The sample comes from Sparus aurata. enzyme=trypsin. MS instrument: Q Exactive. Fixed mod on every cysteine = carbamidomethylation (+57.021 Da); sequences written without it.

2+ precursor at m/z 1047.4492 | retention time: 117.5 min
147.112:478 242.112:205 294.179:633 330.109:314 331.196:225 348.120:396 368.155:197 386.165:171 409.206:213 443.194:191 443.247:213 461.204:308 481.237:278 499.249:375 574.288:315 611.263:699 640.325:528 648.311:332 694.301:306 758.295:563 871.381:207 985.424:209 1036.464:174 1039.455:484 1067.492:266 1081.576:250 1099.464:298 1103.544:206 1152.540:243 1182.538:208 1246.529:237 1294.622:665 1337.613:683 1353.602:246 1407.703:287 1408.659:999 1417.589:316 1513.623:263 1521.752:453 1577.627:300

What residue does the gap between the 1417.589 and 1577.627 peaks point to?
It works out to 160.038, which fits cysteine (C) with carbamidomethylation (residue mass 160.031).

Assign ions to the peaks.
* 611.263 = y5
* 294.179 = y2
* 758.295 = y6
* 147.112 = y1
* 499.249 = b6-18
* 1417.589 = y12
* 694.301 = y6-64
* 1577.627 = y13
* 1099.464 = y9
* 1513.623 = y13-64
* 1353.602 = y12-64
* 1246.529 = y10
* 409.206 = y3
* 985.424 = y8
* 1182.538 = y10-64
* 871.381 = y7
* 242.112 = b3-18
* 386.165 = b5-18

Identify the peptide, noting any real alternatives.
1. GTTSGLCGNFNNIM(+15.99)SDDFK 99%
Likely co-fragmented peptide: MDTLLIAGQINNYCQNVK, charge 2, m/z 1048.01; its peaks: b3 348.120, b4 461.204, b5 574.288, y5 648.311, y8 1039.455, y9 1152.540, y11 1337.613, y12 1408.659